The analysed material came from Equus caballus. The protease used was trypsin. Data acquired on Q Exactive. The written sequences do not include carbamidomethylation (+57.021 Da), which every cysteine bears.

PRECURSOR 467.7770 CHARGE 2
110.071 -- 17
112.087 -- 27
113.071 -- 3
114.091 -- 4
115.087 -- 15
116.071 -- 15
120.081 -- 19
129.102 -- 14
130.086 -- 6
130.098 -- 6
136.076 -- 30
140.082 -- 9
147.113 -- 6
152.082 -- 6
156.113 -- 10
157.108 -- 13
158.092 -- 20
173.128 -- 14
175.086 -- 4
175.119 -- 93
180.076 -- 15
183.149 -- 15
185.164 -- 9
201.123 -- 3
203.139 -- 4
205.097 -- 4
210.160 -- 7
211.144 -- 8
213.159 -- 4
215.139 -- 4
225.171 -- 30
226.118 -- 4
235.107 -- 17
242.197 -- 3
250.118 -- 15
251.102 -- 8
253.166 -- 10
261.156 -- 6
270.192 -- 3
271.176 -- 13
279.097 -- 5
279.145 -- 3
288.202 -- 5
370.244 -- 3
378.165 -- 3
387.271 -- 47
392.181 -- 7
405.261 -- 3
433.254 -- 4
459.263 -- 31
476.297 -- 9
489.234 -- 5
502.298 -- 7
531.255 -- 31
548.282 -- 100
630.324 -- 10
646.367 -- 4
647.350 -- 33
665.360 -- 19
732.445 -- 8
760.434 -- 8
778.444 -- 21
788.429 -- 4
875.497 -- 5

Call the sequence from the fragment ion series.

The precursor appears at m/z 467.7770 with charge 2+; its neutral mass is 933.539 Da.

y ions read from the C-terminal end; the starting point is water plus a proton (19.018):
y1 175.119: +156.101 = R
y2 288.202: +113.083 = L/I
y3 387.271: +99.069 = V
y4 502.298: +115.027 = D
y5 665.360: +163.062 = Y
y6 778.444: +113.084 = L/I
Whole peptide (MH+) minus the last y ion: 156.10 = R

b series, read from the N-terminus, starting from a proton (1.007):
b2 270.192: +269.185 = a gap, perhaps L/I + R
b3 433.254: +163.062 = Y
b4 548.282: +115.028 = D
b5 647.350: +99.068 = V
b6 760.434: +113.084 = L/I
Taking water and the last b ion from MH+ leaves 156.10 = R

We match the spectrum to RLYDVIR, calculated mass 933.540 Da. Telling L from I takes more than these masses.

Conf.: very strong
Peak assignments:
- 175.119: y1
- 288.202: y2
- 387.271: y3
- 502.298: y4
- 665.360: y5
- 778.444: y6
- 270.192: b2
- 433.254: b3
- 548.282: b4
- 647.350: b5
- 760.434: b6
- 157.108: y1-H2O
- 158.092: y1-NH3
- 271.176: y2-NH3
- 370.244: y3-NH3
- 253.166: b2-NH3
- 531.255: b4-NH3
- 630.324: b5-NH3
- 242.197: a2
- 405.261: a3
- 459.263: prec-NH3 2+
- 185.164: int VI-CO
- 213.159: int VI
- 251.102: int YD-CO
- 279.097: int YD
- 378.165: int YDV
- 392.181: int LYD
- 112.087: R-NH3 immonium
- 136.076: Y immonium